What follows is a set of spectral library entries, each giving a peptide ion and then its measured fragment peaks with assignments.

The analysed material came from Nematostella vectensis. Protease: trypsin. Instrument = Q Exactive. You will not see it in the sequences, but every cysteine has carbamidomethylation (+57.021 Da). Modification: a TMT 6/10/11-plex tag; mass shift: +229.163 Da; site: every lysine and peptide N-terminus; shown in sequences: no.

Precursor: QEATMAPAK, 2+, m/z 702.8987
100.103   1.77%
104.053   1.54% <M immonium>
110.071   1.84%
138.054   1.41%
140.046   10.78%
158.135   4.02%
164.047   1.99%
168.065   2.73%
176.159   15.47%
188.159   9.13%
219.146   2.64%
229.165   1.67%
230.169   74.80% <tag ion>
247.196   3.78%
266.078   3.02%
284.123   1.39% <internal EAT-H2O>
290.183   1.21%
302.133   1.30% <internal EAT>
307.104   2.32%
330.232   16.99% <a(1)>
358.227   34.08% <b(1)>
369.209   2.12%
376.274   35.60% <y(1)>
386.238   2.67%
387.235   9.29%
447.311   4.21% <y(2)>
458.273   3.65%
459.274   12.14% <a(2)>
487.270   39.11% <b(2)>
526.353   1.45% <y(3)-H2O>
530.312   5.53% <a(3)>
543.360   1.81%
544.364   100.00% <y(3)>
558.306   26.86% <b(3)>
615.327   4.12%
615.400   38.13% <y(4)>
631.358   5.60% <a(4)>
641.343   6.84% <b(4)-H2O>
659.353   34.86% <b(4)>
680.883   6.46%
746.368   2.97%
746.439   15.25% <y(5)>
761.396   1.92%
762.398   7.81% <a(5)>
772.382   8.56% <b(5)-H2O>
790.393   44.92% <b(5)>
833.436   6.69% <a(6)>
843.417   2.24% <b(6)-H2O>
847.488   16.80% <y(6)>
861.430   63.62% <b(6)>
918.523   17.60% <y(7)>
958.487   1.85% <b(7)>
1001.525   1.23% <a(8)>
1029.523   6.54% <b(8)>
1047.567   16.85% <y(8)>
1090.531   1.89%
1157.613   1.34%
1158.594   2.51%
1175.623   8.65%
1228.649   1.81%
1229.643   7.07%
1246.661   22.56%
1247.659   64.94%
1386.776   11.45%
Conf.: near certain, 99%

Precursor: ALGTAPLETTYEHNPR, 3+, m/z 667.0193
102.055   11.90% <E immonium>
110.071   13.92% <H immonium>
112.087   1.96% <R-NH3 immonium>
136.075   14.34% <Y immonium>
169.096   1.87% <internal AP>
175.107   2.36% <internal TT-CO>
175.118   10.44% <y(1)>
183.148   28.54% <internal PL-CO>
185.091   5.91% <internal TT-H2O>
195.076   2.63%
203.102   2.35% <internal TT>
211.143   18.87% <internal PL>
213.086   3.38%
230.169   6.98% <tag ion>
237.122   4.57% <internal TY-CO>
243.133   2.32% <internal LE>
252.108   9.65% <internal HN>
255.144   3.85% <y(2)-NH3>
265.117   2.82% <internal TY>
267.107   3.24% <internal EH>
273.211   2.91% <a(1)>
301.206   10.96% <b(1)>
340.185   13.76% <internal PLE>
369.186   6.48% <y(3)-NH3>
381.150   2.67% <internal EHN>
386.213   11.18% <y(3)>
386.294   1.90% <a(2)>
414.289   8.87% <b(2)>
423.222   4.31%
430.170   1.92% <internal YEH>
471.311   12.16% <b(3)>
506.244   2.01% <y(4)-NH3>
523.271   34.45% <y(4)>
526.353   2.70%
528.332   5.62%
543.333   23.47%
544.212   2.19% <internal YEHN>
544.363   7.45% <a(4)>
554.347   21.66% <b(4)-H2O>
572.358   44.43% <b(4)>
599.368   4.56%
615.400   12.03% <a(5)>
623.373   2.04%
625.384   21.01% <b(5)-H2O>
634.302   3.72% <y(5)-H2O>
642.392   1.96%
643.395   100.00% <b(5)>
652.313   15.10% <y(5)>
740.446   9.43% <b(6)>
746.307   2.20%
815.376   23.06% <y(6)>
825.535   3.03% <a(7)>
853.531   10.12% <b(7)>
898.411   1.86% <y(7)-H2O>
916.423   17.80% <y(7)>
981.448   1.97%
982.572   5.00% <b(8)>
999.459   2.37% <y(8)-H2O>
1017.470   19.87% <y(8)>
1128.503   5.71% <y(9)-H2O>
1146.513   12.56% <y(9)>
1166.656   2.02% <b(10)-H2O>
1259.597   4.85% <y(10)>
1356.647   3.89% <y(11)>
Conf.: near certain, 99%

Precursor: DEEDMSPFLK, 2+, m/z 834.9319
101.071   9.54%
110.071   19.87%
120.081   26.07% <F immonium>
133.043   7.70%
136.075   14.89%
140.047   24.22%
158.136   7.35%
168.065   10.14%
171.076   7.11%
175.119   44.95%
176.160   17.09%
186.087   12.92%
188.160   9.68%
230.170   100.00% <tag ion>
234.145   9.28%
256.149   7.57%
273.212   9.50%
297.119   11.05%
315.129   22.55%
345.197   39.01% <b(1)>
354.142   8.60%
372.150   55.42%
376.275   75.93% <y(1)>
441.243   7.15%
458.273   18.46%
471.220   13.28%
474.240   14.18% <b(2)>
489.359   24.83% <y(2)>
515.330   32.01%
576.353   9.58%
603.281   9.53% <b(3)>
615.280   20.13%
628.372   14.44%
636.429   9.15% <y(3)>
693.915   17.50%
718.309   67.48% <b(4)>
733.480   62.74% <y(4)>
804.393   12.42%
820.511   21.25% <y(5)>
825.922   21.33% <precursor-H2O++>
849.344   22.34% <b(5)>
864.452   8.22%
865.457   22.03%
908.387   13.35% <a(6)>
918.369   14.92% <b(6)-H2O>
926.539   9.44%
928.544   9.60%
936.382   42.50% <b(6)>
951.554   22.58% <y(6)>
999.580   12.74%
1066.573   10.11% <y(7)>
1073.623   15.88%
1125.630   7.64%
1126.637   17.64%
1180.495   15.14% <b(8)>
1196.666   7.86%
1210.539   8.14%
1273.739   16.14%
1293.582   12.90% <b(9)>
1324.662   20.52% <y(9)>
1439.682   14.60%
1493.696   9.91%
1510.722   32.25%
1511.721   82.91%
Conf.: near certain, 99%

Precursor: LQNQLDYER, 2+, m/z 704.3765
101.071   6.10% <Q immonium>
102.055   4.40% <E immonium>
110.071   9.99%
112.087   10.45% <R-NH3 immonium>
115.087   4.42%
116.071   6.90%
120.081   20.72%
133.043   8.44%
136.075   44.24% <Y immonium>
140.047   26.17%
158.092   12.60% <y(1)-NH3>
168.065   4.98%
175.118   100.00% <y(1)>
176.159   12.28%
188.159   9.72%
212.102   4.42%
230.170   86.87% <tag ion>
248.180   4.89%
251.102   5.24%
265.118   6.44% <internal YE-CO>
266.078   6.43%
269.123   8.01%
274.187   14.60%
287.134   7.07% <y(2)-NH3>
293.112   6.09% <internal YE>
293.180   5.62%
301.694   6.22%
307.105   6.98%
315.258   17.82% <a(1)>
343.253   29.20% <b(1)>
357.210   4.35%
369.208   4.92%
376.275   8.56%
432.188   5.16%
450.198   7.99% <y(3)-NH3>
467.224   81.69% <y(3)>
471.312   22.80% <b(2)>
533.258   6.96%
575.279   6.27%
582.250   6.95% <y(4)>
585.354   13.64% <b(3)>
613.813   4.81%
662.311   5.54%
685.418   7.58% <a(4)>
695.378   6.02%
695.858   13.83% <precursor-NH3++>
713.412   23.14% <b(4)>
823.391   4.69% <y(6)>
826.497   11.22% <b(5)>
874.392   4.67%
924.496   7.67% <b(6)-NH3>
937.435   10.33% <y(7)>
941.522   63.04% <b(6)>
1048.468   6.90% <y(8)-NH3>
1065.491   16.38% <y(8)>
1104.590   8.06% <b(7)>
1178.580   12.51%
1186.515   10.16%
1232.591   9.38%
1233.614   11.05%
1249.614   35.38%
1250.613   73.83%
1257.601   5.29%
1343.641   98.19%
Conf.: near certain, 99%

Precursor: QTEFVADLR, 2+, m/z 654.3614
110.071   3.84%
112.087   2.47% <R-NH3 immonium>
115.086   2.87%
116.070   1.90%
120.081   4.40% <F immonium>
136.075   5.13%
156.113   2.53%
158.092   5.93% <y(1)-NH3>
175.118   22.34% <y(1)>
176.159   3.23%
188.159   1.81%
201.122   2.24%
227.102   1.19%
230.169   16.70% <tag ion>
245.112   1.91%
247.196   1.42%
253.165   1.04%
270.192   1.48% <y(2)-H2O>
271.175   6.33% <y(2)-NH3>
288.202   100.00% <y(2)>
330.232   5.70% <a(1)>
347.153   2.71%
358.227   12.94% <b(1)>
360.138   1.59%
368.194   1.08%
376.274   4.77%
386.202   1.90% <y(3)-NH3>
458.299   2.58%
459.276   4.20% <b(2)>
474.314   3.31%
477.322   1.89%
489.361   1.09%
504.345   2.73%
533.343   10.99%
535.344   1.23%
560.324   1.39% <a(3)>
588.317   12.33% <b(3)>
625.395   1.09%
636.381   1.00%
645.355   1.28% <precursor-H2O++>
704.445   1.07%
707.389   1.98% <a(4)>
720.401   3.18% <y(6)>
735.385   14.42% <b(4)>
806.458   2.41% <a(5)>
834.452   9.19% <b(5)>
849.439   1.57% <y(7)>
905.491   4.25% <b(6)>
950.489   4.27% <y(8)>
1002.506   1.37% <b(7)-H2O>
1003.487   1.51% <b(7)-NH3>
1020.516   30.13% <b(7)>
1078.546   1.73%
1132.557   1.92%
1149.586   4.61%
1150.584   16.60%
Conf.: near certain, 99%

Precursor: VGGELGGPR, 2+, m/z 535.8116
110.071   5.33%
112.087   6.67% <R-NH3 immonium>
115.087   3.70%
116.070   2.78%
140.081   3.08%
155.081   2.90%
157.108   1.79% <y(1)-H2O>
158.092   9.04% <y(1)-NH3>
172.108   2.46%
175.119   17.64% <y(1)>
176.159   6.68%
188.159   5.54%
212.139   2.86%
215.113   6.23%
226.118   5.13%
230.170   48.61% <tag ion>
232.140   2.08%
255.144   15.56% <y(2)-NH3>
272.171   2.59% <y(2)>
273.211   3.12%
301.243   14.31% <a(1)>
311.207   4.05%
312.166   8.80% <y(3)-NH3>
328.198   1.82%
329.238   12.10% <b(1)>
331.217   3.53%
339.202   2.77%
369.187   4.43% <y(4)-NH3>
376.275   21.74%
386.259   4.13% <b(2)>
403.286   1.73%
429.301   5.34%
443.282   2.20% <b(3)>
445.296   4.41%
499.298   9.05% <y(5)>
501.286   59.47%
502.313   3.30%
502.813   21.41%
510.303   2.15%
514.800   3.34%
526.804   2.76% <precursor-H2O++>
544.328   5.23% <a(4)>
553.308   3.88%
559.328   9.59%
570.334   100.00%
572.323   17.05% <b(4)>
602.370   4.67%
628.346   2.64% <y(6)>
655.360   5.55%
657.411   3.23% <a(5)>
685.358   1.68% <y(7)>
685.406   5.40% <b(5)>
694.325   2.68%
698.399   4.50%
726.396   11.17%
742.381   15.70% <y(8)>
742.430   6.79% <b(6)>
771.455   2.01% <a(7)>
799.448   11.37% <b(7)>
839.481   1.79%
841.450   9.10%
895.460   6.46%
912.487   21.89%
913.484   60.06%
Conf.: near certain, 99%